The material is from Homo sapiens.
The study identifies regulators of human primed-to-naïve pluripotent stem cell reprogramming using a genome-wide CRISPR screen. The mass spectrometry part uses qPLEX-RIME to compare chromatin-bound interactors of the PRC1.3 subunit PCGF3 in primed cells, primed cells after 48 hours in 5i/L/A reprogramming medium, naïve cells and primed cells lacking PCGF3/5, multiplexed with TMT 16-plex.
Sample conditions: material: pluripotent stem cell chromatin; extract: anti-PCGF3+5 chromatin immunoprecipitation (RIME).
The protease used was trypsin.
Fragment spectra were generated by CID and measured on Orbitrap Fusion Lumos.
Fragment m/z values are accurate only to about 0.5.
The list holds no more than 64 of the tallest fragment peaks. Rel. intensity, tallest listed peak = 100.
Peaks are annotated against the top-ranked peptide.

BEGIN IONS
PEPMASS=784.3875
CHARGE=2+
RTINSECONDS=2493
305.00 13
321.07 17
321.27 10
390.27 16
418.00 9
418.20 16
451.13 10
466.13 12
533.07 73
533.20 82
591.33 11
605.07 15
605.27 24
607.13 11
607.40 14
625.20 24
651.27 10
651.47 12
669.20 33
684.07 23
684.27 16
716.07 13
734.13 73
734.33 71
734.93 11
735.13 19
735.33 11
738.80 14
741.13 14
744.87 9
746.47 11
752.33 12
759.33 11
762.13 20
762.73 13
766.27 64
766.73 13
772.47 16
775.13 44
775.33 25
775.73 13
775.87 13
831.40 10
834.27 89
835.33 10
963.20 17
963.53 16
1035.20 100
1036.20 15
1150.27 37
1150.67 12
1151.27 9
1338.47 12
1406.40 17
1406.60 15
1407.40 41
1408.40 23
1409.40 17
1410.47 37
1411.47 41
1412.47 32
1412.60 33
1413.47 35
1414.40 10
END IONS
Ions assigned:
  605.27 y6
  734.13 y7 +E
  1035.20 y9 +WD
  1150.27 y10 +D
  418.20 b1 +[TMTpro]-L
  533.20 b2 +D
  834.27 b4 +WD
  963.20 b5 +E
  716.07 y7-H2O
  390.27 a1 or y4
  775.13 precursor-H2O²⁺
  835.33 b4 iso1
  1036.20 y9 iso1
Peptide candidates:
#1 [TMTpro]-LDWDENTSAGR: very strong, 98%
Modifications: a TMTpro tag on the N-terminus | Chemical formula: C60[13C]7H103N17[15N]2O24 | Calculated mass: 1566.7599 Da | Intensity explained: 34% | Backbone bonds with an ion: 4 of 10 | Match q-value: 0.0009 | Species: Homo sapiens | Precursor neutral mass: 1566.760 Da | Order taken from the database: W3-D4, N6-R11